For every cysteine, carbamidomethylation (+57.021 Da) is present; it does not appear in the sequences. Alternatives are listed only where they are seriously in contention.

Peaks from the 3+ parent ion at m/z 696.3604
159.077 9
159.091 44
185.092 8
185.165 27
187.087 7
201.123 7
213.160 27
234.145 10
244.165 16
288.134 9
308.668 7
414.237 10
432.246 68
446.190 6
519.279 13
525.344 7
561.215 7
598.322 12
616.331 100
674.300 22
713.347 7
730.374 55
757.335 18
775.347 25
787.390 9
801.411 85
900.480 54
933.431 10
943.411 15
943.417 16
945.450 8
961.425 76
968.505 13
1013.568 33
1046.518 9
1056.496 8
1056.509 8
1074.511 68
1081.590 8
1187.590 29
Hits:
* SDKDDITWLLVANPSPTSK, 0.99
PTMs: none | Calculated monoisotopic mass: 2086.0582 Da | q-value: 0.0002 | From protein: ADF-H domain-containing protein (BJF96_g522, A0A2J8E0R0) | Residues: 18-36 | Organism: Verticillium dahliae | Precursor neutral mass: 2086.059 Da
Peaks accounted for:
- internal-PS, 185.092
- internal-LV-CO, 185.165
- internal-LV, 213.160
- y2, 234.145
- internal-TW, 288.134
- y6(2+), 308.668
- y4-H2O, 414.237
- y4, 432.246
- b4, 446.190
- y5, 519.279
- b5, 561.215
- y6-H2O, 598.322
- y6, 616.331
- b6, 674.300
- y7-NH3, 713.347
- y7, 730.374
- b7-H2O, 757.335
- b7, 775.347
- y8, 801.411
- y9, 900.480
- a8, 933.431
- b8-H2O, 943.417
- b8, 961.425
- y10, 1013.568
- a9, 1046.518
- b9-H2O, 1056.496
- b9, 1074.511
- b10, 1187.590

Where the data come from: Taxonomy: Verticillium dahliae JR2. Recorded for this sample: strain: JR2; material: mycelium; medium: simulated xylem medium; time: 2 days; extract: GFP pull-down eluate. Protease used: trypsin. Measurements were performed with Q Exactive HF as the instrument. Processing: isotope clusters collapsed and converted to charge 1; other peaks left as measured.